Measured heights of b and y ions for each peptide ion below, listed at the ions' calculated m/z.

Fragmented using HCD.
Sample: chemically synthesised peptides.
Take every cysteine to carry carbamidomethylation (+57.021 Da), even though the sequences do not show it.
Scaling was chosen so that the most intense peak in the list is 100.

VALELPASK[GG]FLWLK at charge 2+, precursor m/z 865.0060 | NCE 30
```text
147.113 : 4 y1
171.113 : 10 b2
260.197 : 5 y2
284.197 : 23 b3
413.239 : 35 b4
446.276 : 4 y3
526.324 : 7 b5
559.360 : 4 y4
602.348 : 27 y9++
658.890 : 6 y10++
706.429 : 5 y5
779.953 : 6 y12++
1035.599 : 6 y7
1106.636 : 7 y8
1203.688 : 100 y9
1316.772 : 14 y10
1445.815 : 6 y11
```

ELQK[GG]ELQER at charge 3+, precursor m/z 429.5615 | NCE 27
```text
175.119 : 27 y1
216.614 : 2 y3++
243.134 : 3 b2
273.156 : 2 y4++
304.162 : 31 y2
432.220 : 100 y3
458.746 : 8 y6++
522.775 : 2 y7++
545.304 : 59 y4
613.330 : 2 b4
674.347 : 30 y5
742.373 : 2 b5
```

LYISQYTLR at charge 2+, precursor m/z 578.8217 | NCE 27
```text
175.119 : 3 y1
277.155 : 72 b2
288.203 : 2 y2
340.690 : 1 y5++
389.251 : 5 y3
390.239 : 6 b3
440.748 : 7 y7++
477.271 : 2 b4
522.280 : 3 y8++
552.314 : 15 y4
680.373 : 15 y5
767.405 : 95 y6
768.393 : 26 b6
880.489 : 100 y7
1043.552 : 13 y8
```

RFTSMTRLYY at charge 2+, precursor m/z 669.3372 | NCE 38
```text
182.081 : 35 y1
304.177 : 7 b2
345.145 : 40 y2
362.676 : 5 b6++
405.224 : 10 b3
423.713 : 4 y6++
440.727 : 100 b7++
458.229 : 2 y3
492.257 : 25 b4
497.269 : 16 b8++
578.800 : 26 b9++
614.330 : 8 y4
623.297 : 75 b5
715.377 : 11 y5
724.345 : 34 b6
846.418 : 34 y6
880.446 : 1 b7
933.450 : 29 y7
1034.498 : 53 y8
1181.566 : 48 y9
```

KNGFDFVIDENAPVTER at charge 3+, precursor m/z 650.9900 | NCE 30
```text
175.119 : 7 y1
301.169 : 25 y5++
304.162 : 3 y2
336.687 : 2 y6++
404.703 : 2 b7++
405.209 : 14 y3
447.235 : 3 b4
461.245 : 2 b8++
504.278 : 7 y4
518.759 : 2 b9++
562.262 : 6 b5
572.286 : 1 y10++
601.330 : 100 y5
672.367 : 22 y6
675.820 : 8 b12++
709.330 : 31 b6
786.410 : 28 y7
808.399 : 61 b7
915.453 : 13 y8
921.483 : 14 b8
1030.480 : 29 y9
1036.510 : 6 b9
1143.564 : 5 y10
1165.552 : 3 b10
```

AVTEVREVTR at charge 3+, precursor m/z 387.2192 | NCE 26
```text
171.113 : 5 b2
175.119 : 3 y1
380.227 : 15 y6++
444.749 : 5 y7++
495.272 : 100 y8++
500.271 : 4 b5
504.278 : 1 y4
544.807 : 10 y9++
```